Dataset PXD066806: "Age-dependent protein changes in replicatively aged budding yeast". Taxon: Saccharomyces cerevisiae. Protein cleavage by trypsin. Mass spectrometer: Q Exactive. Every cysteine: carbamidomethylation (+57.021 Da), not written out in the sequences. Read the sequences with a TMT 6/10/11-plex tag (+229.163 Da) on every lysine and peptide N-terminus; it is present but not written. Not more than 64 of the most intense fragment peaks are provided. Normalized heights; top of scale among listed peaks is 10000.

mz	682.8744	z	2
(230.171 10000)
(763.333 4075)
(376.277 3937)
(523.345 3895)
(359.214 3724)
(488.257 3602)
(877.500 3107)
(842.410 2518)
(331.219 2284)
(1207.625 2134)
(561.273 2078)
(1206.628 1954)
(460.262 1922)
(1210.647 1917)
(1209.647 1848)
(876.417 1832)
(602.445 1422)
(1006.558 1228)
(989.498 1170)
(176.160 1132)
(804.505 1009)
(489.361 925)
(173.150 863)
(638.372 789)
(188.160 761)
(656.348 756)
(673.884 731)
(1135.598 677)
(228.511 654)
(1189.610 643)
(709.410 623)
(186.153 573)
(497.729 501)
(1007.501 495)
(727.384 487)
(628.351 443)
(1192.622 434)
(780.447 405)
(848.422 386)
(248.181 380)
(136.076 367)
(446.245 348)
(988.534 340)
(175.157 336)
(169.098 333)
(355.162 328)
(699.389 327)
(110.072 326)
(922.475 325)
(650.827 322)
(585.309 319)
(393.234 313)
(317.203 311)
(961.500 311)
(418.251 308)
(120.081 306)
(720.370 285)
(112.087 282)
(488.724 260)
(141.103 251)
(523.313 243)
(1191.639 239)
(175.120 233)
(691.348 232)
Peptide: EEPAADFK
Assignment confidence: confident
Elemental formula: C56[13C]8H99N11[15N]2O19
Mass error: -3.4 ppm
Matched intensity: 54%
Protein match: Vesicle-associated membrane protein-associated protein SCS2 (SCS2, P40075)
Location: 73-80
Order not shown by the fragments: none
Peak assignments:
* 120.081 = F immonium
* 141.103 = PA-CO internal
* 169.098 = PA internal
* 230.171 = whole tag
* 331.219 = a1+
* 355.162 = PAAD internal
* 359.214 = b1+
* 376.277 = y1+
* 460.262 = a2+
* 488.257 = b2+
* 523.345 = y2+
* 585.309 = b3+
* 628.351 = a4+
* 638.372 = y3+
* 656.348 = b4+
* 699.389 = a5+
* 709.410 = y4+
* 727.384 = b5+
* 780.447 = y5+
* 842.410 = b6+
* 877.500 = y6+
* 988.534 = y7-H2O+